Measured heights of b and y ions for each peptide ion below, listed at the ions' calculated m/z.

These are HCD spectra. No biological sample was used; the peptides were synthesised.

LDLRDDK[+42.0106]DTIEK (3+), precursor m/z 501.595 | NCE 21
<1114.54, 2> <b9>
<775.42, 2> <y6>
<728.36, 1> <b6>
<695.35, 100> <y11++>
<678.84, 2> <b11++>
<637.83, 84> <y10++>
<613.33, 2> <b5>
<605.31, 13> <y5>
<581.29, 8> <y9++>
<557.77, 3> <b9++>
<507.25, 5> <b8++>
<490.29, 5> <y4>
<449.74, 5> <b7++>
<389.24, 2> <y3>
<388.21, 2> <y6++>
<276.16, 2> <y2>
<229.12, 14> <b2>
<147.11, 3> <y1>

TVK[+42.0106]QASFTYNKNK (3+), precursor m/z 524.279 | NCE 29
<1200.60, 2> <y10>
<1072.54, 15> <y9>
<1001.51, 8> <y8>
<914.47, 7> <y7>
<767.40, 14> <y6>
<735.39, 6> <y12++>
<685.86, 100> <y11++>
<666.36, 12> <y5>
<657.36, 2> <b6>
<600.80, 15> <y10++>
<591.79, 10> <b10++>
<570.32, 2> <b5>
<536.77, 8> <y9++>
<503.29, 7> <y4>
<501.26, 4> <y8++>
<499.29, 2> <b4>
<457.74, 3> <y7++>
<389.25, 3> <y3>
<384.21, 5> <y6++>
<371.23, 6> <b3>
<333.68, 3> <y5++>
<329.18, 1> <b6++>
<261.16, 5> <y2>
<201.12, 15> <b2>
<147.11, 4> <y1>

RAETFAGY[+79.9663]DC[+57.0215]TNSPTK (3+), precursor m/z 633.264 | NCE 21
<1293.48, 3> <y11>
<1222.44, 27> <y10>
<1165.42, 11> <y9>
<1091.42, 14> <b9>
<976.39, 20> <b8>
<922.39, 40> <y8>
<807.37, 29> <y7>
<777.29, 40> <b13++>
<733.36, 41> <b7>
<676.75, 5> <b11++>
<676.34, 100> <b6>
<626.23, 10> <b10++>
<611.73, 80> <y10++>
<605.30, 84> <b5>
<583.22, 10> <y9++>
<546.29, 27> <y5>
<546.21, 15> <b9++>
<488.70, 22> <b8++>
<461.70, 21> <y8++>
<458.24, 18> <b4>
<432.25, 31> <y4>
<404.19, 12> <y7++>
<367.19, 5> <b7++>
<357.19, 3> <b3>
<345.21, 37> <y3>
<338.67, 17> <b6++>
<248.16, 2> <y2>
<147.11, 11> <y1>

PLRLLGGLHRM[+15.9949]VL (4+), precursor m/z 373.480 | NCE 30
<820.54, 7> <b8>
<707.46, 41> <b7>
<671.37, 15> <y5>
<650.43, 4> <b6>
<640.88, 5> <y11++>
<630.87, 5> <b11++>
<593.41, 5> <b5>
<557.35, 20> <b10++>
<534.31, 18> <y4>
<480.33, 16> <b4>
<479.30, 5> <b9++>
<465.29, 63> <y12+++>
<449.75, 20> <y8++>
<427.59, 23> <y11+++>
<420.92, 35> <b11+++>
<371.90, 100> <b10+++>
<367.25, 22> <b3>
<354.23, 7> <b7++>
<336.19, 17> <y5++>
<319.87, 7> <b9+++>
<297.21, 15> <b5++>
<240.67, 6> <b4++>
<231.17, 10> <y2>
<211.14, 7> <b2>
<184.13, 6> <b3++>
<132.10, 45> <y1>

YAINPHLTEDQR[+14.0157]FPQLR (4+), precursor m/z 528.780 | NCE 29
<958.56, 1> <y7>
<882.96, 10> <y14++>
<825.94, 49> <y13++>
<777.41, 14> <y12++>
<708.88, 38> <y11++>
<696.35, 1> <b6>
<660.38, 2> <y5>
<652.34, 25> <y10++>
<650.35, 45> <y16+++>
<626.67, 30> <y15+++>
<601.82, 3> <y9++>
<588.98, 17> <y14+++>
<550.96, 70> <y13+++>
<537.30, 2> <y8++>
<518.61, 37> <y12+++>
<513.31, 2> <y4>
<479.78, 100> <y7++>
<348.68, 2> <b6++>
<235.11, 20> <b2>
<175.12, 3> <y1>

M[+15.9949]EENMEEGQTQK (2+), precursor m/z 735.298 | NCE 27
<1193.51, 74> <y10>
<1064.47, 100> <y9>
<950.42, 32> <y8>
<819.38, 81> <y7>
<690.34, 50> <y6>
<651.21, 42> <b5>
<561.30, 72> <y5>
<520.17, 34> <b4>
<406.13, 63> <b3>
<376.22, 37> <y3>
<277.09, 86> <b2>
<275.17, 18> <y2>